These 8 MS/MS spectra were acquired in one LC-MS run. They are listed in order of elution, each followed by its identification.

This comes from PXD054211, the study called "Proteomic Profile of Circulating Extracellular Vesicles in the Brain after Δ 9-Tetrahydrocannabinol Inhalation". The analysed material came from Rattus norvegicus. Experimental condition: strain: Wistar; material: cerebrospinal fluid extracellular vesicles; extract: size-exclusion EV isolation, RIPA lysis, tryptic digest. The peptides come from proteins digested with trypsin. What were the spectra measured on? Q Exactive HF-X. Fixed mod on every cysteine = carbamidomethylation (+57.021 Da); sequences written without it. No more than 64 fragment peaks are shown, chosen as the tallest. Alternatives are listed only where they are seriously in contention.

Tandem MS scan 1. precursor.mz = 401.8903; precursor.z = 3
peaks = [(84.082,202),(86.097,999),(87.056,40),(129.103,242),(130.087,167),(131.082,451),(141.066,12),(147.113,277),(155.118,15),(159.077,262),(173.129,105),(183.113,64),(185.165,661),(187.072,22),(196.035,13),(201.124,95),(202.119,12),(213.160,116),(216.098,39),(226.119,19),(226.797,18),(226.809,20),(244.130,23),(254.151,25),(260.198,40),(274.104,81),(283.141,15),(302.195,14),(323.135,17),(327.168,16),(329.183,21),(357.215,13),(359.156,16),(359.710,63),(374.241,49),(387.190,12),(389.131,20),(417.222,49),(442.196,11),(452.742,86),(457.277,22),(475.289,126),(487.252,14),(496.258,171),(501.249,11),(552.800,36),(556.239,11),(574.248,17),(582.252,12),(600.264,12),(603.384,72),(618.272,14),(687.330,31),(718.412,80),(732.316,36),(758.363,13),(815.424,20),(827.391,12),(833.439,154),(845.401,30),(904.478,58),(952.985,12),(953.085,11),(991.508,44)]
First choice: VLSADDKTNIK, high, 99%
Cleavages seen: 10 of 10
What each peak is:
mz,ion
147.11,y1
260.20,y2
374.24,y3
475.29,y4
603.38,y5
302.20,y5^2+
718.41,y6
359.71,y6^2+
833.44,y7
417.22,y7^2+
904.48,y8
452.74,y8^2+
991.51,y9
496.26,y9^2+
552.80,y10^2+
213.16,b2
129.10,y1-H2O
130.09,y1-NH3
357.22,y3-NH3
457.28,y4-H2O
815.42,y7-H2O
487.25,y9-H2O^2+
185.17,a2
131.08,internal SA-CO
141.07,internal SA-H2O
159.08,internal SA
173.13,internal LS-CO
183.11,internal LS-H2O
187.07,internal AD
201.12,internal LS
216.10,internal TN
244.13,internal DK
274.10,internal SAD
329.18,internal TNI
359.16,internal DDK
387.19,internal LSAD
389.13,internal SADD
84.08,imm(K-NH3)
86.10,imm(L/I)
87.06,imm(N)

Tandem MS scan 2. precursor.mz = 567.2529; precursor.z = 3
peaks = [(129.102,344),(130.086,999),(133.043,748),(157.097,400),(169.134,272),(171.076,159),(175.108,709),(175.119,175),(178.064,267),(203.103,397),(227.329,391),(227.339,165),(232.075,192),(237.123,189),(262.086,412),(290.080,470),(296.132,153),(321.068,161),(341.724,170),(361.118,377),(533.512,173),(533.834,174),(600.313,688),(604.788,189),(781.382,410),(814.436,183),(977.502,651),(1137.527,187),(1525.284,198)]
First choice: TTCEACPVGYREEK, fairly high, 90%
Cleavages seen: 5 of 13
Source protein: von Willebrand factor (Vwf, F1M957)
Species: Rattus norvegicus
What each peak is:
mz,ion
781.38,y6
977.50,y8
1137.53,y9
604.79,y10^2+
203.10,b2
129.10,y1-H2O
130.09,y1-NH3
175.11,a2
361.12,internal CEA
133.04,imm(C(cam))

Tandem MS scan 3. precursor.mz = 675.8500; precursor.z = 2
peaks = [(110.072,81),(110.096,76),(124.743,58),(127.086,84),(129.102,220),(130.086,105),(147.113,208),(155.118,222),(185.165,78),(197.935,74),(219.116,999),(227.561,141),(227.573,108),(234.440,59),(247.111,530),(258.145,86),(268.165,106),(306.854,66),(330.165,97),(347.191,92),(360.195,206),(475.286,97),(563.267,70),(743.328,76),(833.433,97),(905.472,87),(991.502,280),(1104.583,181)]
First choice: M[Oxidation]VLSADDKTNIK, fairly high, 90%
Cleavages seen: 5 of 11
What each peak is:
mz,ion
147.11,y1
475.29,y4
833.43,y7
991.50,y9
1104.58,y10
247.11,b2
360.20,b3
129.10,y1-H2O
130.09,y1-NH3
219.12,a2

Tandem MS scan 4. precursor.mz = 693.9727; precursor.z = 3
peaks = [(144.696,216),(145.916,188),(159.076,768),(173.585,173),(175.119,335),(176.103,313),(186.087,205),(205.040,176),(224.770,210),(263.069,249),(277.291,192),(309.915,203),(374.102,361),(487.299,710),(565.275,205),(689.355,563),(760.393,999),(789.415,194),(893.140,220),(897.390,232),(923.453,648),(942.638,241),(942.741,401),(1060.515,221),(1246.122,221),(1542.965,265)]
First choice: TGQDM[Oxidation]IENDHYASDAVAAR, fairly high, 90%
Cleavages seen: 8 of 18
Source protein: Spectrin alpha chain, erythrocytic 1 (Spta1, D4A678)
Species: Rattus norvegicus
What each peak is:
mz,ion
175.12,y1
487.30,y5
689.36,y7
760.39,y8
923.45,y9
1060.52,y10
897.39,y16^2+
159.08,b2
186.09,internal GQ
263.07,internal DM[Oxidation]

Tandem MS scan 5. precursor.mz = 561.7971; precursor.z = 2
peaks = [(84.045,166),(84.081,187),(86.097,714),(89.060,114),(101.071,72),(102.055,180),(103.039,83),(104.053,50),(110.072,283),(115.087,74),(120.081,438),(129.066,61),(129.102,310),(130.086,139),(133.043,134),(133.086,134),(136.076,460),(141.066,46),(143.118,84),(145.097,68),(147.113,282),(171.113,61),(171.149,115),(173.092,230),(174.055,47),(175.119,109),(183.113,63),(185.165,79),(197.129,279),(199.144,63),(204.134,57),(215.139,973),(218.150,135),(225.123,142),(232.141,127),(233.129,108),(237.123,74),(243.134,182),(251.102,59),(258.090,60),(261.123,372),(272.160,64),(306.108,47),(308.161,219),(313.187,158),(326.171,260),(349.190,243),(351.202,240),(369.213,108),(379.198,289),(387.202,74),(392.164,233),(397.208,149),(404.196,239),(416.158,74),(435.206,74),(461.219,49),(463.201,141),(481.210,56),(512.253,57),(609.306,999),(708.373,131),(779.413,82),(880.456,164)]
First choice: ELTAVPYMAK, high, 99%
Cleavages seen: 8 of 9
Source protein: Ankyrin 1 (Ank1, A0A8I5ZJ94)
Species: Rattus norvegicus
What each peak is:
mz,ion
147.11,y1
218.15,y2
349.19,y3
512.25,y4
609.31,y5
708.37,y6
779.41,y7
880.46,y8
243.13,b2
129.10,y1-H2O
130.09,y1-NH3
225.12,b2-H2O
326.17,b3-H2O
397.21,b4-H2O
102.06,a1
215.14,a2
143.12,internal AV-CO
145.10,internal TA-CO
171.11,internal AV
173.09,internal TA
197.13,internal VP
233.13,internal PY-CO
261.12,internal PY
272.16,internal TAV
369.21,internal TAVP
392.16,internal PYM
463.20,internal PYMA
84.05,imm(E-H2O)
84.08,imm(K-NH3)
86.10,imm(L/I)
104.05,imm(M)
136.08,imm(Y)

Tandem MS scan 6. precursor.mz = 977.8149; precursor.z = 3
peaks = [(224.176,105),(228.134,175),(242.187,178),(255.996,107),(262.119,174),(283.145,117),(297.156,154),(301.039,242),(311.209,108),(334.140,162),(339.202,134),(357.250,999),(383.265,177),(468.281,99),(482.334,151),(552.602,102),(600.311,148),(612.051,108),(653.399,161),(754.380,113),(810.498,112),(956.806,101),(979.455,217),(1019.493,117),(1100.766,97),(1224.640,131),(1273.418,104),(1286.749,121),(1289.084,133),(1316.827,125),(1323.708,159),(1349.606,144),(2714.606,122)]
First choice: KLNFNSEGEAEELM[Oxidation]VDNWRPAQPLK, fairly high, 90%
Cleavages seen: 6 of 24
Source protein: Carbonic anhydrase 2 (Ca2, P27139)
Species: Rattus norvegicus
What each peak is:
mz,ion
357.25,y3
653.40,y6
1224.64,y10
1323.71,y11
242.19,b2
1019.49,b9
468.28,y4-NH3
224.18,b2-H2O
339.20,b3-NH3
600.31,b5-NH3
228.13,internal LN
262.12,internal NF
297.16,internal PAQ

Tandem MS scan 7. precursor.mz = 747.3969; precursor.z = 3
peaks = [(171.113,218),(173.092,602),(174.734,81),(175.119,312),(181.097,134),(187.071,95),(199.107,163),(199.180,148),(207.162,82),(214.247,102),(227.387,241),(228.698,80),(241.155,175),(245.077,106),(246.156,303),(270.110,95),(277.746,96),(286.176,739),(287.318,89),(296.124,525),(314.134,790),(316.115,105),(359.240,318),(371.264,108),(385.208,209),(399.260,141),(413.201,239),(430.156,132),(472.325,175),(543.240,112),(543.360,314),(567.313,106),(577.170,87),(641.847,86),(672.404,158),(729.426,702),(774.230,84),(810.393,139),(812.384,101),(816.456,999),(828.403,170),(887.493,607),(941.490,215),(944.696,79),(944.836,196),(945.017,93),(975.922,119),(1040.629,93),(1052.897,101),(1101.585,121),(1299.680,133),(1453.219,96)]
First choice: TALINADELPTDVASGEALLAR, high, 99%
Cleavages seen: 15 of 21
Source protein: Spectrin alpha chain, erythrocytic 1 (Spta1, D4A678)
Species: Rattus norvegicus
What each peak is:
mz,ion
175.12,y1
246.16,y2
359.24,y3
472.33,y4
543.36,y5
672.40,y6
729.43,y7
816.46,y8
887.49,y9
1101.59,y11
1299.68,y13
173.09,b2
286.18,b3
399.26,b4
828.40,b8
941.49,b9
567.31,b6-NH3
810.39,b8-H2O
371.26,a4
171.11,internal VA
181.10,internal PT-H2O
187.07,internal AD
199.11,internal PT
245.08,internal DE
296.12,internal PTD-H2O
314.13,internal PTD
316.12,internal ADE
413.20,internal PTDV
430.16,internal NADE

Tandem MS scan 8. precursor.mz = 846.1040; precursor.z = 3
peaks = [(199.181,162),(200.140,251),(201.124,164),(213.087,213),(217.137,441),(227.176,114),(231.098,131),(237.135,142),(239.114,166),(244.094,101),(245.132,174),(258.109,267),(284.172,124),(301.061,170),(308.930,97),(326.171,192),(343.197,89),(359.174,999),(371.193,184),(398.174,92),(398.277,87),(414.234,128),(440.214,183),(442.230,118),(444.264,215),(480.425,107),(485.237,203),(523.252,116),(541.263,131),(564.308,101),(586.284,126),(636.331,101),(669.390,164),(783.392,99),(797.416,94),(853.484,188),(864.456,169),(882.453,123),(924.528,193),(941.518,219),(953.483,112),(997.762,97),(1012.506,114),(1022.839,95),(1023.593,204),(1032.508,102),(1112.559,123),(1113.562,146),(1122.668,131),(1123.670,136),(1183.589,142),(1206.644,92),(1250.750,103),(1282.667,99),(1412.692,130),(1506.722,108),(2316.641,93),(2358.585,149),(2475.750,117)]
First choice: LMNLPDINTLEVAGDIQLTHVET, fairly high, 90%
Cleavages seen: 9 of 22
Source protein: Galectin-5 (Lgals5, P47967)
Species: Rattus norvegicus
What each peak is:
mz,ion
485.24,y4
586.28,y5
1112.56,y10
1183.59,y11
1282.67,y12
245.13,b2
359.17,b3
797.42,b7
1012.51,b9
231.10,y2-H2O
217.14,a2
244.09,internal AGD
326.17,internal LPD
343.20,internal QLT
440.21,internal NLPD
541.26,internal PDINT
1113.56,y10 isotope